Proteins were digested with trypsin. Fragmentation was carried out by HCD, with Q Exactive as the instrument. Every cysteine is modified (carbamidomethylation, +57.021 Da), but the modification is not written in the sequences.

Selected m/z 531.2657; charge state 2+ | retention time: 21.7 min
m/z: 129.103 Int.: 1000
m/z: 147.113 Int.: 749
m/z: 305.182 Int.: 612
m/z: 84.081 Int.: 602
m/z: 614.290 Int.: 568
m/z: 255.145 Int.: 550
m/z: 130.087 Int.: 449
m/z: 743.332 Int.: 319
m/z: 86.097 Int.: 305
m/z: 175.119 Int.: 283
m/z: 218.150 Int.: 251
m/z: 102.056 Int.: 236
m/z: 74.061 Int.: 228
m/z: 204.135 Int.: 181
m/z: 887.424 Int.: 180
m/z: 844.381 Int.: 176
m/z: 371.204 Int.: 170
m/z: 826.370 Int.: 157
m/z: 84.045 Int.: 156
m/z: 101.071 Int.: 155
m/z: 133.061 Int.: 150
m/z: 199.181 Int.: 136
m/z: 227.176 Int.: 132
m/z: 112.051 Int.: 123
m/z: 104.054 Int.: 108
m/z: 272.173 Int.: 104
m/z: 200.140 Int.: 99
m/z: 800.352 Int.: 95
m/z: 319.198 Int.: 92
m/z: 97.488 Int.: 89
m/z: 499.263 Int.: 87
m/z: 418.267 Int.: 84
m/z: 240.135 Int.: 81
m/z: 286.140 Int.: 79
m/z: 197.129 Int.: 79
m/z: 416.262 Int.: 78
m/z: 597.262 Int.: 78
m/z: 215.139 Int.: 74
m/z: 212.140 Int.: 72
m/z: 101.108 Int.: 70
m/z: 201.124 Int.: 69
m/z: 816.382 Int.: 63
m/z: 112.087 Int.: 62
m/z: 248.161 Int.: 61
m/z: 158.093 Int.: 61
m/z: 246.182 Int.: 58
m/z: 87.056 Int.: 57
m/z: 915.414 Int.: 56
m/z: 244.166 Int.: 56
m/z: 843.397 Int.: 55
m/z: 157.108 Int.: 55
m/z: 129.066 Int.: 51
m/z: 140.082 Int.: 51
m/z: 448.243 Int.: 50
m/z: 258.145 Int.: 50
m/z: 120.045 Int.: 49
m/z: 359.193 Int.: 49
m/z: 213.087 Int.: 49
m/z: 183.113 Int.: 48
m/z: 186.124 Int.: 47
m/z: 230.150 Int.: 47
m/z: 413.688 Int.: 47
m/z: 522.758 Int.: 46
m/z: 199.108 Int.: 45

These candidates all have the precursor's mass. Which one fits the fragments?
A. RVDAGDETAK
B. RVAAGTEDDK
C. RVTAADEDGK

The answer is RVDAGDETAK, option A. Looking at matched b and y ions, we get 10 for A, 2 for B and 3 for C.

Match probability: 99%
Peak identities:
129.103 → y1-H2O
147.113 → y1
84.081 → imm K-NH3
614.290 → b6
130.087 → y1-NH3
743.332 → b7
218.150 → y2
102.056 → imm E
74.061 → imm T
887.424 → a9
844.381 → b8
371.204 → b3
826.370 → b8-H2O
84.045 → imm E-H2O
200.140 → y2-H2O
319.198 → y3
499.263 → b5
286.140 → VDA internal
597.262 → b6-NH3
101.108 → imm K
201.124 → y2-NH3
816.382 → a8
112.087 → imm R-NH3
915.414 → b9
448.243 → y4
413.688 → b8-H2O++